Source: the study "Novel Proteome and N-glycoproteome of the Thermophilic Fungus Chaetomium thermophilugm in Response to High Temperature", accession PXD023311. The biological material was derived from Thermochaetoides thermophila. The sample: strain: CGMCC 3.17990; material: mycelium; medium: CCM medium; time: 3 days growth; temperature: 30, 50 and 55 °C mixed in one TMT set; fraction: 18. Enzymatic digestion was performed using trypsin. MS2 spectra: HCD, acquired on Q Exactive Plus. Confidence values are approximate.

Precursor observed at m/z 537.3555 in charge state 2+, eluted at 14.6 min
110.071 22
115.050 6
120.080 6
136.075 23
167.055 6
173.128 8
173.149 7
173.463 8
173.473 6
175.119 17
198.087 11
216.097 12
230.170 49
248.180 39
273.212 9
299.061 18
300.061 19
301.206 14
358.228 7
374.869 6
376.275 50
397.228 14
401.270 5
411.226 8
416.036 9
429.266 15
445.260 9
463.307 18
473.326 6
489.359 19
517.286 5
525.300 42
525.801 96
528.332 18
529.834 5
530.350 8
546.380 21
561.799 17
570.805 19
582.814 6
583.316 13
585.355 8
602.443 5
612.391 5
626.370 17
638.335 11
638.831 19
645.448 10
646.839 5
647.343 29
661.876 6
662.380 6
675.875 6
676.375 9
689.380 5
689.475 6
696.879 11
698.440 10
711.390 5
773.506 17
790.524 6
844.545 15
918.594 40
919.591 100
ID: (+229.16)-AGAVGIK(+229.16) [almost certain, 99%]
Monoisotopic mass: 1072.7010 Da
Intensity explained: 24%
Bond coverage: 6 of 6
Protein's organism: Chaetomium thermophilum
Precursor neutral mass: 1072.696 Da
Order taken from the database: none
Interpreted peaks:
* 376.28 = y1+
* 489.36 = y2+
* 546.38 = y3+
* 645.45 = y4+
* 773.51 = y6+
* 301.21 = b1+
* 358.23 = b2+
* 429.27 = b3+
* 528.33 = b4+
* 585.36 = b5+
* 698.44 = b6+
* 273.21 = a1+
* 401.27 = a3+
* 230.17 = cleaved tag